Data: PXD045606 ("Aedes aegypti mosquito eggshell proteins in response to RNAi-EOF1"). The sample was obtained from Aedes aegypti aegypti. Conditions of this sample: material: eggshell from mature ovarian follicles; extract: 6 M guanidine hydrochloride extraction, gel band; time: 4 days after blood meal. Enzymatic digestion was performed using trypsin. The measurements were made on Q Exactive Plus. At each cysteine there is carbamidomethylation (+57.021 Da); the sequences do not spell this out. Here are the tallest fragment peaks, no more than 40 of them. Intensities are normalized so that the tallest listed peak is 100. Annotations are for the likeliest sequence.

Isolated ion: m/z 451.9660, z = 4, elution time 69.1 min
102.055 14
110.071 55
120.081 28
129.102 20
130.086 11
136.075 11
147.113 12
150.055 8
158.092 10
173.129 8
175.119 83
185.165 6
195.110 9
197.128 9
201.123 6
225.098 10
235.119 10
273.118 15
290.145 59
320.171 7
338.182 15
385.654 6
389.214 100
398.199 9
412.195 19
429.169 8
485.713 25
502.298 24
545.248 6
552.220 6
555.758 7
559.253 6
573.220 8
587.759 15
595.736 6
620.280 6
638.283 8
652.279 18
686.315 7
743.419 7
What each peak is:
m/z 102.055: Imm-E
m/z 110.071: Imm-H
m/z 120.081: Imm-F
m/z 158.092: y1-NH3
m/z 173.129: a2
m/z 175.119: y1
m/z 195.110: y3++
m/z 201.123: b2
m/z 225.098: SH internal
m/z 273.118: y2-NH3
m/z 290.145: y2
m/z 320.171: b3-H2O
m/z 338.182: b3
m/z 389.214: y3
m/z 412.195: b7++
m/z 485.713: b8++
m/z 502.298: y4
m/z 559.253: b9++
m/z 587.759: b10++
m/z 652.279: b11++
Suggested sequence: ISHFSNHM(+15.99)FGEIVDR - 0.99
PTMs: oxidation on M8 | Chemical formula: C79H117N23O24S | Bond coverage: 10 of 14 | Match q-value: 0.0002 | Protein's organism: Aedes aegypti | Measured neutral mass: 1803.835 Da | Stretches of unproven order: I1-S2, F4-H7